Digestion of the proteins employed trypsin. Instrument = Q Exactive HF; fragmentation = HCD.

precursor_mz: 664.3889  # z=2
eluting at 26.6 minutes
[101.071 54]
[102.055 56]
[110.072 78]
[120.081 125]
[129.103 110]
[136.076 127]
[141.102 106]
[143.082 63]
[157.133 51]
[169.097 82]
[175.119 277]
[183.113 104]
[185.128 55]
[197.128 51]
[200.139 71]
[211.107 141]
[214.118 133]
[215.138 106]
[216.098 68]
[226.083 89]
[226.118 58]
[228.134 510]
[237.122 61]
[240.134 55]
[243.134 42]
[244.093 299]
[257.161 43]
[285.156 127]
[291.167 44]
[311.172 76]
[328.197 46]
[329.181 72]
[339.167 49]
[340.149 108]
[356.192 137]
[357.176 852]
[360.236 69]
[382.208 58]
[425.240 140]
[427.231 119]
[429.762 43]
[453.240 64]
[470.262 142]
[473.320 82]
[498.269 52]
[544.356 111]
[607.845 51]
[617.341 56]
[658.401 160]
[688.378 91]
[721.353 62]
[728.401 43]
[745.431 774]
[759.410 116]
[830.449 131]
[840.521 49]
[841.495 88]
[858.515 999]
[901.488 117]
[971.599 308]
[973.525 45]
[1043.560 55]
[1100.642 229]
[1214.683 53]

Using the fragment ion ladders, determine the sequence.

Precursor neutral mass is 1326.763 Da (m/z 664.3889, charge state 2+).

The y-ion series, read from the C-terminus, with a start of 19.018 (water plus a proton):
y1 175.119: +156.101 = R
y2 360.236: +185.117 = K(+57.02)
y3 473.320: +113.084 = L/I
y4 544.356: +71.036 = A
y5 658.401: +114.045 = N
y6 745.431: +87.030 = S
y7 858.515: +113.084 = L/I
y8 971.599: +113.084 = L/I
y9 1100.642: +129.043 = E
y10 1214.683: +114.041 = N
MH+ exceeds the last y ion by 113.09, corresponding to L/I

For the b series, read from the N-terminus and start from a proton (1.007):
b2 228.134: +227.127 = a gap (could be A + R, or L/I + N, or Q + V, in either order)
b3 357.176: +129.042 = E
b4 470.262: +113.086 = L/I

The peptide assignment is INEILSNALK[+57.0215]R, for which the calculated mass is 1326.762 Da. Caveat: nothing in these steps tells L from I.

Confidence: fairly high, 90%
Ion assignments: 102.055 is imm(E), 157.133 is internal AL-CO, 175.119 is y_1, 185.128 is internal AL, 200.139 is a_2, 211.107 is b_2-NH3, 215.138 is internal EI-CO, 216.098 is internal NE-CO, 226.083 is internal NE-H2O, 228.134 is b_2, 243.134 is internal EI, 244.093 is internal NE, 329.181 is a_3, 339.167 is b_3-H2O, 340.149 is b_3-NH3, 357.176 is b_3, 360.236 is y_2, 429.762 is y_7(2+), 470.262 is b_4, 473.320 is y_3, 544.356 is y_4, 607.845 is y_10(2+), 658.401 is y_5, 728.401 is y_6-NH3, 745.431 is y_6, 841.495 is y_7-NH3, 858.515 is y_7, 971.599 is y_8, 1100.642 is y_9, 1214.683 is y_10